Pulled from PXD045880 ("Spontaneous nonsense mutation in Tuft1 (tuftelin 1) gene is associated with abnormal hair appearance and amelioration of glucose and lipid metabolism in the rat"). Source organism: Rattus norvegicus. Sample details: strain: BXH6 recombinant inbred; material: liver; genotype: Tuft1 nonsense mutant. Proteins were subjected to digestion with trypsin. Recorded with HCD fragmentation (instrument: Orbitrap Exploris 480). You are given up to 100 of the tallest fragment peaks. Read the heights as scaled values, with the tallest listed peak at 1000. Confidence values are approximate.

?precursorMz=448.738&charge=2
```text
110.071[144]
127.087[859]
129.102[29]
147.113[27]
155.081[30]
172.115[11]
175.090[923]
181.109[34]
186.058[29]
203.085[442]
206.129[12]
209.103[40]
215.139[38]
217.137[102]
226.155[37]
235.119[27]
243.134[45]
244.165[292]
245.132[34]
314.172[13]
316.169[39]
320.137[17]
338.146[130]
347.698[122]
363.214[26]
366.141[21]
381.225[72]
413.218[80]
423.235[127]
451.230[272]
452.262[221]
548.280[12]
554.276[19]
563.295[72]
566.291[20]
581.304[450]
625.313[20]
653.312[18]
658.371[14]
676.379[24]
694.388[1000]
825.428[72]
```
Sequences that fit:
1) AMLEAHPK | 0.99
PTMs: none
Share of listed intensity explained: 81%
Observed mass: 895.461 Da
Order not shown by the fragments: none
Peak annotations: y1 (147.113), y2 (244.165), y3 (381.225), y4 (452.262), y5 (581.304), y6 (694.388), y6++ (347.698), y7 (825.428), y7++ (413.218), b2 (203.085), b3 (316.169), b6 (653.312), y1-H2O (129.102), y2-H2O (226.155), y3-H2O (363.214), y5-H2O (563.295), y6-H2O (676.379), a2 (175.090), a6 (625.313), internal AH-CO (181.109), internal AH (209.103), internal LE-CO (215.139), internal ML-CO (217.137), internal HP (235.119), internal LE (243.134), internal ML (245.132), internal LEA (314.172), internal EAH-H2O (320.137), internal EAH (338.146), internal LEAH (451.230), Imm-H (110.071)